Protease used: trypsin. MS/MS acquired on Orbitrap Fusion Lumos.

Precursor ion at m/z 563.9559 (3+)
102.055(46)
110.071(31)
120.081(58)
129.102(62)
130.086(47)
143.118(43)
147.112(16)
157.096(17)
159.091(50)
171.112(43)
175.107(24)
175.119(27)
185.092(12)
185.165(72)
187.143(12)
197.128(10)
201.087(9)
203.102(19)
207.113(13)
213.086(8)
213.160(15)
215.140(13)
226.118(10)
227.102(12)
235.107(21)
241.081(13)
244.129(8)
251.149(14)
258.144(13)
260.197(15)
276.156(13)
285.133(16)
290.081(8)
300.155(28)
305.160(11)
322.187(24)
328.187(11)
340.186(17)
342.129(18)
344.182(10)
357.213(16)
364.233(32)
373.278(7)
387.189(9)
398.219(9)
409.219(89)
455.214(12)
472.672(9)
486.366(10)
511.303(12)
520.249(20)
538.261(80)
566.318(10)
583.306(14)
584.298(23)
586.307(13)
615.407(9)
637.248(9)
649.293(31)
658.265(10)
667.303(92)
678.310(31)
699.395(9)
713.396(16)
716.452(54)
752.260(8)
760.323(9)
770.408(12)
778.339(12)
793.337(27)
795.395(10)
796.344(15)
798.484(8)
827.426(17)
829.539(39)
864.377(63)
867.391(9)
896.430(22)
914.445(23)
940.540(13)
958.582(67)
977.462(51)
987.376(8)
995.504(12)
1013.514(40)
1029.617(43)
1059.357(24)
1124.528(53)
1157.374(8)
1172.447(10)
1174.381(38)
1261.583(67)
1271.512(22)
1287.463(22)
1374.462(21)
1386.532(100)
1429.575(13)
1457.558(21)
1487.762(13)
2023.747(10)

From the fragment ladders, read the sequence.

The precursor sits at m/z 563.9559 with charge 3+, so the neutral mass is 1688.846 Da.

y series, C-terminal residue first, counted from water plus a proton (19.018):
y1 147.112: +128.094 = K
y2 276.156: +129.044 = E
y? 678.310: +402.154 = a gap, left open
y? 793.337: +115.027 = D
y? 864.377: +71.040 = A
y? 977.462: +113.085 = L/I
y? 1124.528: +147.066 = F
y? 1261.583: +137.055 = H
y? 1487.762: +226.179 = a mass that would fit L/I + L/I
MH+ - last y ion: 202.09 = a gap, perhaps A + M, or T + T

b ladder from the N-terminus, baseline proton = 1.007:
b2 203.102: +202.095 = a gap, perhaps A + M, or T + T
b? 713.396: +510.294 = a gap, left open

What the steps support is [gap 202.095][gap 226.179]HFLAD[gap 402.154]EK; they leave the rest open. Read L as L or I.

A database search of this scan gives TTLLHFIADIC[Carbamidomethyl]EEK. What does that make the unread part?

202.095 = TT (calculated 202.095)
226.179 = LL (calculated 226.168)
402.154 = IC[Carbamidomethyl]E (calculated 402.157)
Whole peptide: calculated 1688.844 Da, measured 1688.846.

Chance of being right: 0.99
What each peak is:
mz,ion
147.112,y1 +K
276.156,y2 +E
678.310,y5 +IC[Carbamidomethyl]E
793.337,y6 +D
864.377,y7 +A
977.462,y8 +I
1124.528,y9 +F
1261.583,y10 +H
1487.762,y12 +LL
203.102,b2 +TT
713.396,b6
129.102,y1-H2O
130.086,y1-NH3
258.144,y2-H2O
387.189,y3-H2O
185.092,b2-H2O
175.107,a2
300.155,internal IAD
364.233,internal LLH
398.219,internal LHF
511.303,internal LLHF
102.055,imm E
110.071,imm H
120.081,imm F